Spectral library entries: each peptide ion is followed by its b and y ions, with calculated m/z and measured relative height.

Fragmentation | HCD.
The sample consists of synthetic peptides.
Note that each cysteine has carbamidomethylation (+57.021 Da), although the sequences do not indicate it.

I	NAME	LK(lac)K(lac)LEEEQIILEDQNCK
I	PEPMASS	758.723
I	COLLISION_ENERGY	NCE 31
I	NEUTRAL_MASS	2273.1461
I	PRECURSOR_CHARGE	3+
# m/z,int [%],Ion
147.113,58,y1
307.143,2,y2
314.207,65,b2
443.250,37,b6++
507.771,58,b7++
514.324,69,b3
571.801,33,b8++
627.408,100,b4
628.343,25,b9++
756.450,52,b5
885.493,44,b6
1014.535,49,b7
1142.594,40,b8
1255.678,20,b9
1368.762,4,b10
END

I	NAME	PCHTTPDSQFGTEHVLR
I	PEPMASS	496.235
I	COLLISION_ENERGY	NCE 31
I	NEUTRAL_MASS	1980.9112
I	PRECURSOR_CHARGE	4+
# m/z,int [%],Ion
175.119,86,y1
198.078,44,b3++
248.602,30,b4++
258.091,22,b2
262.669,21,y4++
271.152,3,y7+++
288.203,29,y2
299.126,39,b5++
320.175,32,y8+++
327.190,8,y5++
377.714,20,y6++
387.271,22,y3
395.150,62,b3
405.166,11,b7++
430.214,7,y11+++
448.682,10,b8++
462.565,82,y12+++
479.759,61,y8++
512.711,4,b9++
524.330,47,y4
587.304,23,y10++
597.245,41,b5
603.274,7,b16+++
644.818,46,y11++
653.373,32,y5
693.344,65,y12++
743.868,7,y13++
754.421,24,y6
811.442,100,y7
958.510,50,y8
1024.415,8,b9
1086.569,3,y9
1288.628,3,y11
END

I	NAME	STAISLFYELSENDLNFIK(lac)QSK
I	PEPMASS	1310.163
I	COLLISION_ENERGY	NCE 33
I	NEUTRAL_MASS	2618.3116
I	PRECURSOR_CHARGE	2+
# m/z,int [%],Ion
147.113,6,y1
189.087,5,b2
234.145,19,y2
260.124,21,b3
362.203,23,y3
373.208,15,b4
460.240,16,b5
562.320,100,y4
573.324,7,b6
675.404,25,y5
720.393,6,b7
822.472,64,y6
936.515,25,y7
1049.599,15,y8
1164.626,11,y9
1278.669,15,y10
1407.711,11,y11
1494.743,27,y12
1607.828,6,y13
1736.870,10,y14
1899.933,6,y15
END

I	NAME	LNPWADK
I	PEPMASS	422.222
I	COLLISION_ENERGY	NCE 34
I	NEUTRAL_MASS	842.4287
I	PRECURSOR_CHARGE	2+
# m/z,int [%],Ion
147.113,45,y1
228.134,40,b2
262.140,37,y2
308.658,30,y5++
325.187,2,b3
333.177,56,y3
519.256,55,y4
616.309,100,y5
730.352,10,y6
END

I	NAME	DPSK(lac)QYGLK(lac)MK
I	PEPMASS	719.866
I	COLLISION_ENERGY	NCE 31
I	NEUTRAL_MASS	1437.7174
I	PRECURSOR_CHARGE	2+
# m/z,int [%],Ion
147.113,35,y1
213.087,44,b2
278.153,44,y2
300.119,16,b3
396.182,6,b6++
478.269,42,y3
500.235,31,b4
570.310,24,y8++
591.353,9,y4
613.826,2,y9++
628.294,21,b5
648.375,73,y5
662.352,35,y10++
791.357,7,b6
811.438,100,y6
848.378,6,b7
939.497,77,y7
961.463,3,b8
1139.613,24,y8
1161.579,3,b9
1226.645,41,y9
END

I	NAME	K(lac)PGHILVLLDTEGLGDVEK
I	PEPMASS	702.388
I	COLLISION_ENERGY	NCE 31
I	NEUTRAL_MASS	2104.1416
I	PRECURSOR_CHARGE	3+
# m/z,int [%],Ion
147.113,32,y1
276.155,22,y2
298.176,3,b2
303.174,10,b5++
355.198,4,b3
359.193,1,y7++
359.716,37,b6++
375.224,31,y3
409.250,65,b7++
465.792,15,b8++
490.251,16,y4
492.257,17,b4
522.334,4,b9++
531.751,1,y10++
547.272,47,y5
579.848,5,b10++
605.341,26,b5
630.372,18,b11++
660.356,22,y6
694.369,23,y13++
694.893,2,b12++
717.378,92,y7
808.456,3,b15++
817.493,100,b7
846.420,23,y8
904.494,4,y17++
930.577,66,b8
947.468,39,y9
1043.661,15,b9
1062.495,53,y10
1158.688,18,b10
1175.579,23,y11
1288.663,6,y12
1387.731,1,y13
1388.778,3,b12
1445.800,4,b13
END

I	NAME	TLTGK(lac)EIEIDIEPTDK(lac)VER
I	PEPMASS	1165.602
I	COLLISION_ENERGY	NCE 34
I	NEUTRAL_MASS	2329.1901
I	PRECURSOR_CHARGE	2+
# m/z,int [%],Ion
175.119,26,y1
215.139,21,b2
304.162,7,y2
316.187,7,b3
373.208,2,b4
403.230,7,y3
573.324,9,b5
603.346,54,y4
637.317,2,y10++
702.367,14,b6
718.373,6,y5
815.451,5,b7
916.473,100,y7
944.494,4,b8
1045.516,37,y8
1158.600,52,y9
1273.627,77,y10
1386.711,44,y11
1515.754,48,y12
1628.838,29,y13
1757.880,13,y14
END

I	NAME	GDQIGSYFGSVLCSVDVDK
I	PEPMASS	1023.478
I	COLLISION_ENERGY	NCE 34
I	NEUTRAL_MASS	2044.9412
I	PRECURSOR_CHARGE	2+
# m/z,int [%],Ion
147.113,28,y1
173.056,18,b2
262.140,9,y2
301.114,88,b3
414.198,100,b4
476.235,10,y4
662.336,19,y6
822.366,20,y7
935.450,14,y8
1121.551,12,y10
1178.572,23,y11
1325.641,22,y12
1632.757,19,y15
END

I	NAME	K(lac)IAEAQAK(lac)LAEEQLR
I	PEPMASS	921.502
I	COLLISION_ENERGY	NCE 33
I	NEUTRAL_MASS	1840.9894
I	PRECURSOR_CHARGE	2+
# m/z,int [%],Ion
175.119,20,y1
288.203,7,y2
314.207,41,b2
385.245,38,b3
416.262,12,y3
514.287,13,b4
545.304,19,y4
585.324,9,b5
674.347,22,y5
713.383,6,b6
745.384,48,y6
784.420,7,b7
858.468,52,y7
984.536,2,b8
1058.584,47,y8
1129.621,70,y9
1257.680,53,y10
1328.717,67,y11
1457.759,47,y12
1528.797,100,y13
1641.881,7,y14
END

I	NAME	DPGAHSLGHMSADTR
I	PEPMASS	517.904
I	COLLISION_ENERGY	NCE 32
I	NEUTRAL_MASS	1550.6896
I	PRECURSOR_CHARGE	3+
# m/z,int [%],Ion
175.119,44,y1
213.087,6,b2
270.108,15,b3
276.167,100,y2
341.146,6,b4
368.175,2,b8++
391.194,5,y3
436.704,9,b9++
437.695,12,y8++
494.237,1,y9++
537.753,9,y10++
549.263,42,y5
581.259,12,b12++
606.283,12,y11++
638.772,5,b13++
641.802,9,y12++
670.312,21,y13++
678.321,12,b7
680.303,29,y6
689.296,1,b14++
735.342,4,b8
817.362,5,y7
872.401,2,b9
874.384,7,y8
987.468,4,y9
1074.500,4,y10
END

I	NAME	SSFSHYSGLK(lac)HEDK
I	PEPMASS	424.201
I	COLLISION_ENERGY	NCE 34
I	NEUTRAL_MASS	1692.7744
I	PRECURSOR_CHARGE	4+
# m/z,int [%],Ion
147.113,77,y1
175.071,31,b2
262.140,38,y2
264.624,13,y4++
364.682,17,y5++
391.182,20,y3
429.211,40,y10+++
449.735,18,y7++
493.251,20,y8++
528.241,100,y4
728.357,40,y5
898.463,44,y7
985.495,45,y8
1148.558,37,y9
END

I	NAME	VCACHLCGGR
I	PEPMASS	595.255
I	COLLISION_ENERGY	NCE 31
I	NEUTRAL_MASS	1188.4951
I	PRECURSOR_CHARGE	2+
# m/z,int [%],Ion
175.119,22,y1
232.140,6,y2
260.106,70,b2
289.162,40,y3
331.143,25,b3
350.171,15,y6++
430.187,21,y7++
449.193,90,y4
465.705,30,y8++
491.174,6,b4
545.721,92,y9++
562.277,63,y5
628.233,5,b5
699.336,93,y6
741.317,26,b6
859.366,78,y7
901.348,1,b7
930.403,100,y8
958.369,1,b8
1090.434,19,y9
END